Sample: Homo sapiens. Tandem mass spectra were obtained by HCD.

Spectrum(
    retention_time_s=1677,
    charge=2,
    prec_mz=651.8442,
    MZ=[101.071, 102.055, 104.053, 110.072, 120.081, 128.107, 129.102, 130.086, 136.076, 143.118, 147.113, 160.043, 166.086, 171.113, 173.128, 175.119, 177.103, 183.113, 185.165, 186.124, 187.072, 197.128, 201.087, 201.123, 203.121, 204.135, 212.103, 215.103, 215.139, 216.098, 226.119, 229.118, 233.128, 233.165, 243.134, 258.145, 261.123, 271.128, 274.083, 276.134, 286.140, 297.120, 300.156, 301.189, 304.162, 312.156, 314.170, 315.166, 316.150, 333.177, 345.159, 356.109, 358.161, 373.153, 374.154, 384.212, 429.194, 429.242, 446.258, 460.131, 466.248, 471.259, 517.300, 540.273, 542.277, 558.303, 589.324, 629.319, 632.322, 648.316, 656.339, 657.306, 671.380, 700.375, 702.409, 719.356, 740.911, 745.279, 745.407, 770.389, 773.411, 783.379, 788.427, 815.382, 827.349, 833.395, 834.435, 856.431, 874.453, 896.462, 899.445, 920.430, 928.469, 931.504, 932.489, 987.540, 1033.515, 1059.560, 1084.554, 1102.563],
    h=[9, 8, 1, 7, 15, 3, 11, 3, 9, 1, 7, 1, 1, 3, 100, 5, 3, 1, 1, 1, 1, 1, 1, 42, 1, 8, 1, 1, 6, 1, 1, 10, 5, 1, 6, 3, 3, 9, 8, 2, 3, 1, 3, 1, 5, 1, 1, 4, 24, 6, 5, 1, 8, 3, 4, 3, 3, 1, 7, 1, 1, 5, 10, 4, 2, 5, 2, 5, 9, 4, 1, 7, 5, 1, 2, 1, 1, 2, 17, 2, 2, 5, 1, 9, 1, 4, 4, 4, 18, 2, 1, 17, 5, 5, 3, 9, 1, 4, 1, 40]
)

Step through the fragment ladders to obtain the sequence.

With m/z 651.8442 and charge 2+, the precursor has a neutral mass of 1301.674 Da.

y series, read from the C-terminus, starting from water plus a proton (19.018):
y1 147.113: +128.095 = K
y2 204.135: +57.022 = G
y3 333.177: +129.042 = E
y4 446.258: +113.081 = L/I
y5 517.300: +71.042 = A
y6 632.322: +115.022 = D
y7 745.407: +113.085 = L/I
y8 874.453: +129.046 = E
y9 987.540: +113.087 = L/I
y10 1102.563: +115.023 = D
MH+ minus the last y ion: 200.12 = a mass that would fit L/I + S, or T + V

With a proton (1.007) as the starting point, the b ladder from the N-terminus reads:
b2 201.123: +200.116 = a mass that would fit L/I + S, or T + V
b3 316.150: +115.027 = D

So far the sequence reads {200.116}DLELDALEGK, with masses in place of the unread parts. L is written for L/I.

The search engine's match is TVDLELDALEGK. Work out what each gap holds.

The gap of 200.116 is TV, calculated 200.116.
Whole peptide: calculated 1301.671 Da, measured 1301.674.

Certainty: 99%
Fragment ions: 102.055: immonium E, 129.102: y1-H2O, 130.086: y1-NH3, 147.113: y1, 173.128: a2, 183.113: b2-H2O, 186.124: y2-H2O, 187.072: int. DA, 201.123: b2, 204.135: y2, 215.103: int. VD, 215.139: int. LE-CO, 229.118: int. DL, 243.134: int. LE, 300.156: int. LDA, 314.170: int. ALE, 315.166: y3-H2O, 316.150: b3, 333.177: y3, 358.161: int. DLE, 446.258: y4, 517.300: y5, 540.273: b5-H2O, 632.322: y6, 745.407: y7, 856.431: y8-H2O, 874.453: y8, 987.540: y9, 1084.554: y10-H2O, 1102.563: y10